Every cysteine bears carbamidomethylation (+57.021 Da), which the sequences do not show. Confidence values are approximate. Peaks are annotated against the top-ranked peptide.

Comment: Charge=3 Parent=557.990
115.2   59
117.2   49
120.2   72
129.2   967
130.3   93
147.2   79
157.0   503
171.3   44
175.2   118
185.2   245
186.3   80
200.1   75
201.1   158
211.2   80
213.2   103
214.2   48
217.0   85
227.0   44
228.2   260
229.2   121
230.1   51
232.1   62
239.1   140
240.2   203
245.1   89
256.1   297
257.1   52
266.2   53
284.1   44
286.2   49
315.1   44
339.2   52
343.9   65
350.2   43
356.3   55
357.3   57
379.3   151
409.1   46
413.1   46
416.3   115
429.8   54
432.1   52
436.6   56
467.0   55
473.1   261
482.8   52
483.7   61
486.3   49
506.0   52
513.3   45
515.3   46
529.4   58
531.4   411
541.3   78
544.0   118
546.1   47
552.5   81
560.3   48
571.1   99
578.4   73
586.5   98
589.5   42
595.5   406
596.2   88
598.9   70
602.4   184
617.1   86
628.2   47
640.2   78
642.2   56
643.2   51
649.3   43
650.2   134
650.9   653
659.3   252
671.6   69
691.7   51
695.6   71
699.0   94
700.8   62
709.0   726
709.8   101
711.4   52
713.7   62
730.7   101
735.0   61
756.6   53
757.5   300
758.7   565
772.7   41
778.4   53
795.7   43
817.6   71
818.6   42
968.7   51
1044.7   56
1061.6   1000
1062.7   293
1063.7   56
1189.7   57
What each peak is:
* 175.2 = y1 +R
* 416.3 = y3 +LK
* 531.4 = y4 +D
* 602.4 = y5 +A
* 817.6 = y7 +SQ
* 482.8 = y8²⁺ +F
* 1061.6 = y9 +P
* 1189.7 = y10 +K
* 595.5 = y10²⁺
* 659.3 = y11²⁺ +Q
* 709.0 = y12²⁺ +V
* 473.1 = y12³⁺
* 758.7 = y13²⁺ +V
* 157.0 = b1 +(carb)-L
* 256.1 = b2 +V
* 286.2 = y2-NH3
* 586.5 = y10-H2O²⁺
* 129.2 = a1
* 228.2 = a2
* 120.2 = imm F
* 818.6 = y7 isotope
* 1062.7 = y9 isotope
Interpretation: (carb)-LVVQKPFSQADLKR
Match probability: 0.85
Other possibilities: other, 0.15
Theoretical neutral mass: 1670.9468 Da | Share of listed intensity explained: 51% | Protein: Response regulator (BK022_19135, A0A1S1P2M2) | Protein's organism: Methylorubrum extorquens | Stretches of unproven order: S8-Q9, L12-K13

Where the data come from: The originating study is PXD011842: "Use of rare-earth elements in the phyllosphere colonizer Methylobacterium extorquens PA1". Derived from Methylorubrum extorquens PA1. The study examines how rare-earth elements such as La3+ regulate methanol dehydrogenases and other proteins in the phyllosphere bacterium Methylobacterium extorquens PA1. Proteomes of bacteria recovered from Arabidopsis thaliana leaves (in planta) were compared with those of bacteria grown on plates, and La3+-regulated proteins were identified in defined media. Conditions of this sample: strain: PA1; material: bacterial cells. enzyme=trypsin. Instrument and fragmentation method: Orbitrap Fusion, HCD. The fragment scans are low resolution (about ±0.5 m/z).